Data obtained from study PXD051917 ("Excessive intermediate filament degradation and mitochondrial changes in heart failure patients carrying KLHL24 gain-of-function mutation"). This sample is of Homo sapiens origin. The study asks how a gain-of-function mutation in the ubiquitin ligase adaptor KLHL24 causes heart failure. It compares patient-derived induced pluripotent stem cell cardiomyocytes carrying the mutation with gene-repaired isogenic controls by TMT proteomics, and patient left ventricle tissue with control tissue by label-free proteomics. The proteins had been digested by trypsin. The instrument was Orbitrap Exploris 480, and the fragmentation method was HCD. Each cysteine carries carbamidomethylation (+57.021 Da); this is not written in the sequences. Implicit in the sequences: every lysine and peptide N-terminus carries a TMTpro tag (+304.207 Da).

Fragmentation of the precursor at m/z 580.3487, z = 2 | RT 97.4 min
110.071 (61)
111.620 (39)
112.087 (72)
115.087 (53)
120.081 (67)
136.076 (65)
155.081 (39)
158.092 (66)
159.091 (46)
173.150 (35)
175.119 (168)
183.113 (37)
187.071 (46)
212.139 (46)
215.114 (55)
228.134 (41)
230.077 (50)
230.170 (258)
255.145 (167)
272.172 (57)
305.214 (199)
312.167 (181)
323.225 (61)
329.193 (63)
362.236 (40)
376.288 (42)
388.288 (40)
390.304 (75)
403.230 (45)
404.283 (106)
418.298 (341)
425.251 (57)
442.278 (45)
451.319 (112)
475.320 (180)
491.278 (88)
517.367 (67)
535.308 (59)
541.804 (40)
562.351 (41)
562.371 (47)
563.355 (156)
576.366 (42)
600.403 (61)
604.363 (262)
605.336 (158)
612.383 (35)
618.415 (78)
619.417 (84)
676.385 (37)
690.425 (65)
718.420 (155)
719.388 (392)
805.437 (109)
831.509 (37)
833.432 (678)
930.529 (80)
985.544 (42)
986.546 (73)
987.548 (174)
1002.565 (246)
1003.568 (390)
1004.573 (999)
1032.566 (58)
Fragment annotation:
305.214	intact tag
312.167	y3-NH3
175.119	y1
255.145	y2-NH3
605.336	b3
718.420	b4
112.087	immonium R-NH3
158.092	y1-NH3
690.425	a4
329.193	y3
425.251	y4-NH3
272.172	y2
159.091	immonium W
442.278	y4
362.236	b1
831.509	b5
612.383	y6
Likeliest peptide: GWGLLGPR
P(correct): 99%
Mods: only the fixed ones | Molecular formula: C48[13C]7H87N13[15N]2O12 | Intensity explained: 21% | Source protein: ATP-dependent RNA helicase DHX30 (DHX30, Q7L2E3) | Residues: 123-130 | Taxon: Homo sapiens